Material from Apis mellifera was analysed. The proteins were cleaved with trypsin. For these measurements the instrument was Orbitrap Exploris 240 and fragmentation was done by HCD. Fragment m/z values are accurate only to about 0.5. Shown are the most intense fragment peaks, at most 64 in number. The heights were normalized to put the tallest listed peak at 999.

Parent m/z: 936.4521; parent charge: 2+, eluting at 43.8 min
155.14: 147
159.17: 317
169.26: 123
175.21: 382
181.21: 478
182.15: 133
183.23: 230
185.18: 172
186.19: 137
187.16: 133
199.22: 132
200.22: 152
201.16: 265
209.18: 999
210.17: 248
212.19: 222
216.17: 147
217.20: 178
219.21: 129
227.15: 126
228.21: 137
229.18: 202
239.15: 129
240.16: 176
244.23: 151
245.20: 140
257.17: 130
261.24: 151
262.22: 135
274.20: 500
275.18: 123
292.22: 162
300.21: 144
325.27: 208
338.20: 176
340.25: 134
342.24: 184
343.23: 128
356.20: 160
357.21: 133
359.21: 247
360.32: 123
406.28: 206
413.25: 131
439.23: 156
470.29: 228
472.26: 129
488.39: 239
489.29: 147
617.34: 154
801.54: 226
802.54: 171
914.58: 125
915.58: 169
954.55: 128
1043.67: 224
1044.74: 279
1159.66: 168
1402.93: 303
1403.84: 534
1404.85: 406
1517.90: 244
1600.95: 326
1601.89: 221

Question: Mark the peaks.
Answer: y1 +R at 175.21, y3 +AI at 359.21, y4 +E at 488.39, y5 +E at 617.34, y7 +AI at 801.54, y8 +I at 914.58, y9 +E at 1043.67, y12 +PFD at 1402.93, b2 +HA at 209.18, b3 +M[+15.9949] at 356.20, b4 +N at 470.29, y3-NH3 at 342.24, b3-H2O at 338.20, a2 at 181.21

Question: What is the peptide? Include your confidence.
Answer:
  HAM[+15.9949]NPFDEIAIEEAIR, 0.99

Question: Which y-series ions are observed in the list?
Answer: y1, y3, y4, y5, y7, y8, y9 and y12.

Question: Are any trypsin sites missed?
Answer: No, none.